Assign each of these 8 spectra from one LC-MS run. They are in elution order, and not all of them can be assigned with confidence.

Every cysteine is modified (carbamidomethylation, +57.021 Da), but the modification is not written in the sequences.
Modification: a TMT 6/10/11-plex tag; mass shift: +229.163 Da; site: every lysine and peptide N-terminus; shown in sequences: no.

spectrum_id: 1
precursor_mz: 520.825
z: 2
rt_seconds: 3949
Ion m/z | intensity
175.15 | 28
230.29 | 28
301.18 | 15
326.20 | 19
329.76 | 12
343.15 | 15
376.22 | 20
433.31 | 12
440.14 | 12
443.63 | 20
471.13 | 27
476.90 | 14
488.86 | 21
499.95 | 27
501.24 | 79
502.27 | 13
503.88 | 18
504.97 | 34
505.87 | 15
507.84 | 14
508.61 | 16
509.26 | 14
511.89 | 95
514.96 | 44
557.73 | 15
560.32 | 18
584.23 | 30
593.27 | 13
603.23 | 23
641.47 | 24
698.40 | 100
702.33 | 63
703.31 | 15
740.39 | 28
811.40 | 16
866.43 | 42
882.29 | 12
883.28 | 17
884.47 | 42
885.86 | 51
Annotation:
175.15  y1+
343.15  y3+
740.39  y7+
301.18  b1+
471.13  b3+
584.23  b4+
698.40  b5+
866.43  b7+
326.20  y3-NH3+
440.14  y4-NH3+
511.89  p-H2O++
Leading candidate: AGLLNPAR
Estimated confidence: 55%

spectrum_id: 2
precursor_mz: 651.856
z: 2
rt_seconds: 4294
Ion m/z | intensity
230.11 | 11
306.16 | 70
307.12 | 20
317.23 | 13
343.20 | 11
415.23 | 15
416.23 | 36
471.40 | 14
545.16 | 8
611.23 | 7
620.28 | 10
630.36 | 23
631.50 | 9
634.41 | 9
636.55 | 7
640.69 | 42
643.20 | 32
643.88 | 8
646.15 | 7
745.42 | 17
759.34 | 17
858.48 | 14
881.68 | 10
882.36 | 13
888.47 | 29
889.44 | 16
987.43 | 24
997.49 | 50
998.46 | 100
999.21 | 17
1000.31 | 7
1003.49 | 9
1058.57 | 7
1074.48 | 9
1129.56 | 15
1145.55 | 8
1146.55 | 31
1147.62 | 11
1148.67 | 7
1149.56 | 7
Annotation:
306.16  y2+
888.47  y8+
415.23  b2+
611.23  b4+
997.49  b8+
643.20  p-H2O++
889.44  y8+ iso1
Leading candidate: GQPVTLGDMR
Estimated confidence: 50%

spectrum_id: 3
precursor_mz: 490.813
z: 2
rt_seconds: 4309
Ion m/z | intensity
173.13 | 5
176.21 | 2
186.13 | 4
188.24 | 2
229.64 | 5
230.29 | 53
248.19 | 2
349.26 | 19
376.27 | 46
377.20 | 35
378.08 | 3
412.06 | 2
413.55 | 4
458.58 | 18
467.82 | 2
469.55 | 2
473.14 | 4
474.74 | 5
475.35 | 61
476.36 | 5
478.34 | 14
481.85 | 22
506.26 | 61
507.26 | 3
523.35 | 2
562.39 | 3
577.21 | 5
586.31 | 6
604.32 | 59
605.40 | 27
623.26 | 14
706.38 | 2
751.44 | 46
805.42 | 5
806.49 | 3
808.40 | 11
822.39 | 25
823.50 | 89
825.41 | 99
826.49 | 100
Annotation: -
Leading candidate: unassigned

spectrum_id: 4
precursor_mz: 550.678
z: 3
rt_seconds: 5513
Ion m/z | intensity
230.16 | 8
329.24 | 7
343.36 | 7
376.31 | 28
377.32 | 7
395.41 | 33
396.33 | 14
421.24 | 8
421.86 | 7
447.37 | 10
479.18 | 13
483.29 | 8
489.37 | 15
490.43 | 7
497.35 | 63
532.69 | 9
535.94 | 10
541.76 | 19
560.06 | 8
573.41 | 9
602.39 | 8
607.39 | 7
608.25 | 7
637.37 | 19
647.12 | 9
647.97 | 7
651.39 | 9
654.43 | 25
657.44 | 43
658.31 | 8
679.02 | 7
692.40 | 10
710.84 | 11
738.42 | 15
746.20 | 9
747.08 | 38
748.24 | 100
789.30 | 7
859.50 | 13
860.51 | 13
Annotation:
376.31  y1+
489.37  y2+
657.44  y4+
329.24  y4++
654.43  y9++
343.36  b1+
607.39  b3+
738.42  b4+
497.35  b6++
377.32  y1+ iso1
658.31  y4+ iso1
Leading candidate: IYTMVRPALK
Estimated confidence: 95%

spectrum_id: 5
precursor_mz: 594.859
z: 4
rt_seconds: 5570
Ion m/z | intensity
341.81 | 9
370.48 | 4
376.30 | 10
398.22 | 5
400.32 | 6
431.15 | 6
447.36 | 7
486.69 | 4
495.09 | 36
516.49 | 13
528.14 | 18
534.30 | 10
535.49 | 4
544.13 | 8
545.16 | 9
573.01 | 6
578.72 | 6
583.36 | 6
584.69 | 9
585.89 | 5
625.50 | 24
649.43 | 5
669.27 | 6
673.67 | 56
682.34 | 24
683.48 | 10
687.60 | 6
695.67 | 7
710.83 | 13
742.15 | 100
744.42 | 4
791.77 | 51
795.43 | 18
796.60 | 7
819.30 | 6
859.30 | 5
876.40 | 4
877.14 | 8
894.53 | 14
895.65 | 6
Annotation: -
Leading candidate: unknown

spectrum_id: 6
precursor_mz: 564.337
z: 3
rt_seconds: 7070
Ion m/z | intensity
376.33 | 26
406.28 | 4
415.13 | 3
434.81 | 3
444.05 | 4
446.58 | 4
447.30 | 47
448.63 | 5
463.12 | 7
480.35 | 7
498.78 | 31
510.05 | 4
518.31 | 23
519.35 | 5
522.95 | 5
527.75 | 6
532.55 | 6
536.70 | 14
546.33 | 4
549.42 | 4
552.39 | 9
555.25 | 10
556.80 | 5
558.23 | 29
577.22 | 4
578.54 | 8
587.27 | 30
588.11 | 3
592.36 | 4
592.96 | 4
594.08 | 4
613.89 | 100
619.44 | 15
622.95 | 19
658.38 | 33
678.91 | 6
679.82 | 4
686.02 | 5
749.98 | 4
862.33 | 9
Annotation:
376.33  y1+
447.30  y2+
518.31  y3+
619.44  y4+
577.22  b3+
862.33  b6+
480.35  b7++
536.70  b8++
587.27  b9++
622.95  b10++
658.38  b11++
578.54  b9-H2O++
613.89  b10-H2O++ or y10++
519.35  y3+ iso1
Leading candidate: YALPMGPLTAAK
Estimated confidence: 99%

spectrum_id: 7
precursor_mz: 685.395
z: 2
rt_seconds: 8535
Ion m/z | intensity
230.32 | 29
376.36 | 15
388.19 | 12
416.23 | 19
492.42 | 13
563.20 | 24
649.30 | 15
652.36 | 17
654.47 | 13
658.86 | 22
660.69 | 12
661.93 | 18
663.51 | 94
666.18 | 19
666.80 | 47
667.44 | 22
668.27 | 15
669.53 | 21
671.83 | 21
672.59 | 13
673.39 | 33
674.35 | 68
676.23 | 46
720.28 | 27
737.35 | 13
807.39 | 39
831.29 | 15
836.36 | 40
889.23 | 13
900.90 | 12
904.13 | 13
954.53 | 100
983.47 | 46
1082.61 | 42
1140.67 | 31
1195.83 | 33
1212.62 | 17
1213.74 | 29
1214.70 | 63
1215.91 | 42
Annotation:
807.39  y7+
954.53  y8+
416.23  b1+
563.20  b2+
737.35  b4+
836.36  b5+
983.47  b6+
1082.61  b7+
388.19  a1+
720.28  y6+ or b4-NH3+
676.23  p-H2O++
Leading candidate: WFSSVFVLR
Estimated confidence: 99%

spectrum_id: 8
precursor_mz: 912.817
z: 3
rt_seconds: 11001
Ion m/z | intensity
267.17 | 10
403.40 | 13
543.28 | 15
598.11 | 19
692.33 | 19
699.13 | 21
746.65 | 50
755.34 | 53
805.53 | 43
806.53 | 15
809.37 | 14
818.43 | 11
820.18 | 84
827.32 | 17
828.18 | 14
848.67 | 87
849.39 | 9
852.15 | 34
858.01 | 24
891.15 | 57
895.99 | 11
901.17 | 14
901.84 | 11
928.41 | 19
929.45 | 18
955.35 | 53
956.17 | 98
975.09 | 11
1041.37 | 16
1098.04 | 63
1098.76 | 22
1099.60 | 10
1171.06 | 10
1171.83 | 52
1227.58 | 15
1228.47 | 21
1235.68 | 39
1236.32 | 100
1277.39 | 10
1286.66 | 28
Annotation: -
Leading candidate: no peptide assigned

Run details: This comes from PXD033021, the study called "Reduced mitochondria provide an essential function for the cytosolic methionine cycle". This one is from Paratrimastix pyriformis. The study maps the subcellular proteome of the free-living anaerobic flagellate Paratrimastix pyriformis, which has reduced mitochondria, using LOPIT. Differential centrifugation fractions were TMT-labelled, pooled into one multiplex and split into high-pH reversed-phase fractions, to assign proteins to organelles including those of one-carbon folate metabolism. Differential centrifugation fractions (9 pellets plus cytosol); SP3 trypsin digestion; TMT10plex labelling; pooled and high-pH reversed-phase fractionated into 8 fractions; nanoLC on 50 cm EASY-Spray column, Orbitrap Fusion SPS-MS3. Experimental condition: material: cells; tmt channels: differential centrifugation subcellular fractions (LOPIT). Enzyme: trypsin. Fragmentation was carried out by CID, with Orbitrap Fusion as the instrument. Fragment tolerance: 0.5 m/z.